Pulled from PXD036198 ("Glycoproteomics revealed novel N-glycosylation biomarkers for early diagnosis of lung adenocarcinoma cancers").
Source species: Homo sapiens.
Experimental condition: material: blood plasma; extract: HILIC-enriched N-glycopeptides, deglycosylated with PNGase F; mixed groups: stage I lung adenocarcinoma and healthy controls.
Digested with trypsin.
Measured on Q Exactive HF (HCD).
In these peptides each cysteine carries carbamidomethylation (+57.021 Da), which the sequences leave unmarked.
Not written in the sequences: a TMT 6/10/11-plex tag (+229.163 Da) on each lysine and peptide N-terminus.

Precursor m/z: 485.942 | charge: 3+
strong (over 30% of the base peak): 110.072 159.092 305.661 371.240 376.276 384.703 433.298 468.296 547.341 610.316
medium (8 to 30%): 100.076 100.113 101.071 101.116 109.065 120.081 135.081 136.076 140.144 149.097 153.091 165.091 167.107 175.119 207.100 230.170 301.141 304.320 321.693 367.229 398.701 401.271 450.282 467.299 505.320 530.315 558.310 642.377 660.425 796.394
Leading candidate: HQDWLNGK, probability 0.99
Molecular formula: C60[13C]8H104N16[15N]2O17 | Bonds covered: 6 of 7 | Observed mass: 1454.804 Da | Termini: one end was not made by the enzyme | Order not shown by the fragments: Q2-D3
What each peak is: 101.071 immonium Q, 110.072 immonium H, 159.092 immonium W, 230.170 tag ion, 305.661 b3++, 367.229 b1, 376.276 y1, 398.701 b4++, 433.298 y2, 467.299 a2, 530.315 y3-NH3, 547.341 y3, 610.316 b3, 660.425 y4, 796.394 b4